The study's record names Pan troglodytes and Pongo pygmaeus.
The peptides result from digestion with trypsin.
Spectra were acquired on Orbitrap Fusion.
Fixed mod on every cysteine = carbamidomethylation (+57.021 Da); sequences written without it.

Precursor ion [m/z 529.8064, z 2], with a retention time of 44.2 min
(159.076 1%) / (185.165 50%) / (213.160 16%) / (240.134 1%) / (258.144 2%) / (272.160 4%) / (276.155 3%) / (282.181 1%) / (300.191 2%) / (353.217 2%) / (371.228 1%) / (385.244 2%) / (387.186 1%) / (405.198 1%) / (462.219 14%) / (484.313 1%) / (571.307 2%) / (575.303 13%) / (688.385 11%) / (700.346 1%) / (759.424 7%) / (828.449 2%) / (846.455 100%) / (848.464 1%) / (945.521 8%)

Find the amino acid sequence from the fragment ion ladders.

Precursor neutral mass is 1057.598 Da (m/z 529.8064, charge state 2+).

For the y series, read from the C-terminus and start from water plus a proton (19.018):
y2 276.155: +257.137 = a gap that may be E + K, or R + T (this step gives no order)
y3 405.198: +129.043 = E
y4 462.219: +57.021 = G
y5 575.303: +113.084 = L/I
y6 688.385: +113.082 = L/I
y7 759.424: +71.039 = A
y8 846.455: +87.031 = S
y9 945.521: +99.066 = V
Delta mass, final y ion to intact peptide (MH+): 113.08 = L/I

b series from the N-terminal end, starting value H+ (1.007):
b2 213.160: +212.153 = a gap that may be L/I + V (this step gives no order)
b3 300.191: +87.031 = S
b4 371.228: +71.037 = A
b5 484.313: +113.085 = L/I

Reading, N- to C-terminus: LVSALLGE[257.137 Da] (unresolved stretches are given as masses). Each L may be isoleucine.

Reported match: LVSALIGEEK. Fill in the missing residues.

257.137: EK, 257.138 by calculation
Calculated mass 1057.602 Da; observed 1057.598 Da.

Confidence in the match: 0.99
Fragment ions:
int(SA) 159.076
a2 185.165
b2 213.160
y2-H2O 258.144
int(SAL) 272.160
y2 276.155
b3-H2O 282.181
b3 300.191
b4-H2O 353.217
b4 371.228
int(SALI) 385.244
y3-H2O 387.186
y3 405.198
y4 462.219
b5 484.313
y5 575.303
y6 688.385
y7 759.424
y8-H2O 828.449
y8 846.455
y9 945.521